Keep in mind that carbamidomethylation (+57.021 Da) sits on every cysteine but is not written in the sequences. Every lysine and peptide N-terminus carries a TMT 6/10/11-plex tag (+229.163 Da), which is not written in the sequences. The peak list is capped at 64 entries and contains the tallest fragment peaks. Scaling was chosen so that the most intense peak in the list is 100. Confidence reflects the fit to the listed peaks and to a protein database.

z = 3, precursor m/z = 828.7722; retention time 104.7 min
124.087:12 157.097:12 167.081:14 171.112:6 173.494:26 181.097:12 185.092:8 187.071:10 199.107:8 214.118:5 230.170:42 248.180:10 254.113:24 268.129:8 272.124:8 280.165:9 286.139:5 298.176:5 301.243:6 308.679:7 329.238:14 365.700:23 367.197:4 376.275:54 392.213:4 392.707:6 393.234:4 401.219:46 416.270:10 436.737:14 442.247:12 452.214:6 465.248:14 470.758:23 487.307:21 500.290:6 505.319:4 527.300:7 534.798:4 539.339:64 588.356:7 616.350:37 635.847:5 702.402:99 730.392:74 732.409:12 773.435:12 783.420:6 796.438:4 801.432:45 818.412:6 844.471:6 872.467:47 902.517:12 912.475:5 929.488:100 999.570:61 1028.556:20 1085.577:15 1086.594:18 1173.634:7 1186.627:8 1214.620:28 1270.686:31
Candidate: VSAENAAGVGEPSSPTVYYK
P(correct): 99%
Calculated mass: 2483.2950 Da
Error: -0.1 ppm
Cleavages seen: 18 of 19
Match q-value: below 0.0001
Order not shown by the fragments: T16-V17
Assignments:
mz,ion
929.488,b8+
702.402,y3+
730.392,b5+
539.339,y2+
999.570,y6+
376.275,y1+
872.467,b7+
801.432,b6+
230.170,cleaved tag
616.350,b4+
1270.686,y9+
1214.620,b11+
254.113,internal PSS-H2O
487.307,b3+
1028.556,b9+
1086.594,y7+
1085.577,b10+
329.238,b1+
167.081,internal PS-H2O
902.517,y5+
157.097,internal GV
773.435,a6+
181.097,internal PT-H2O
416.270,b2+
187.071,internal GE
280.165,internal PTV-H2O
272.124,internal PSS
268.129,internal VGE-H2O
1186.627,a11+
185.092,internal PS
199.107,internal PT
1173.634,y8+
588.356,a4+
171.112,internal PT-CO
783.420,b6-H2O+
500.290,y6++
301.243,a1+
844.471,a7+
298.176,internal PTV
635.847,y9++
286.139,internal VGE
214.118,internal GVG
534.798,y7-H2O++

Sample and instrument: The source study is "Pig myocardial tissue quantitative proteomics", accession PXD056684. The sample derives from Sus scrofa domesticus. Proteolysis was carried out with trypsin. The measurements used Orbitrap Fusion as the mass spectrometer and HCD for fragmentation.